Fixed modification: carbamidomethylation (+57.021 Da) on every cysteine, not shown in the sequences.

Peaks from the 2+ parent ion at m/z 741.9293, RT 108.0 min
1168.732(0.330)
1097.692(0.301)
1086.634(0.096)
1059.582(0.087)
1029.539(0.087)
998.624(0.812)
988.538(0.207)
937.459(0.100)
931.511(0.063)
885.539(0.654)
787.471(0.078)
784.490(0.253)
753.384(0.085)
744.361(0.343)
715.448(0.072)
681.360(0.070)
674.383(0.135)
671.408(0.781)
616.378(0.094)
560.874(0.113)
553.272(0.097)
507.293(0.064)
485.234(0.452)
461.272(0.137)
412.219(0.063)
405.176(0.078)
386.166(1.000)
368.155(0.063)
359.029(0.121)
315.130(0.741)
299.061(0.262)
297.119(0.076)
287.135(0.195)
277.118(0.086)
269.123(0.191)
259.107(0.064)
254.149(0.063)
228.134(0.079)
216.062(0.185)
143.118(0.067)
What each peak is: y5+ = 461.272; y7+ +PL = 671.408; y8+ +L = 784.490; y9+ +T = 885.539; y10+ +I = 998.624; y11+ +V = 1097.692; y12+ +A = 1168.732; b2+ +[+43.0058]-DG = 216.062; b3+ +V = 315.130; b4+ +A = 386.166; b5+ +V = 485.234; b3-H2O+ = 297.119; b4-H2O+ = 368.155; b7-H2O+ = 681.360; a3+ = 287.135; int. GVA = 228.134; int. PLGGS = 412.219
Peptide: [+43.0058]-DGVAVITLPLGGSIK
Estimated confidence: 0.99
Molecular formula: C66H115N17O21
Monoisotopic mass: 1481.8453 Da
Error: -0.9 ppm
Backbone bonds with an ion: 8 of 14
From protein: DmX-like protein 2 (DMXL2, Q8TDJ6)
Species: Homo sapiens
Neutral mass: 1481.844 Da
Residues the ladder does not order: D1-G2, P9-L10, G11-K15

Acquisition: Organism: Homo sapiens. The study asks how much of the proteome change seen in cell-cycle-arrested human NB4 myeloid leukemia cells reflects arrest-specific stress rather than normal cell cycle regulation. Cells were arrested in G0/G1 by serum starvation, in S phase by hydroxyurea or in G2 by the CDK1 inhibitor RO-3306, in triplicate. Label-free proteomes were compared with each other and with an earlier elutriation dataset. Recorded for this sample: strain: NB4; material: cells; medium: RPMI-1640; method: label-free nanoLC-MS/MS, Q Exactive, Top10 HCD. Enzyme: trypsin. Fragmentation = HCD.